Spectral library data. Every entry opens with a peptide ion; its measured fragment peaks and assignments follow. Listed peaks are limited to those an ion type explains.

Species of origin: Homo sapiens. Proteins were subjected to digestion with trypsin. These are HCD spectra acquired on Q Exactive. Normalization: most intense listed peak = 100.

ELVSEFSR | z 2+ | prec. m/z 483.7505
215.139 59 a2
217.081 4 int(SE)
225.123 7 b2-H2O
243.134 16 b2
245.124 6 y2-NH3
262.150 6 y2
324.192 5 b3-H2O
392.192 5 y3-NH3
409.218 23 y3
538.263 20 y4
625.293 100 y5
705.340 3 b6
724.362 56 y6
Reliability: 99%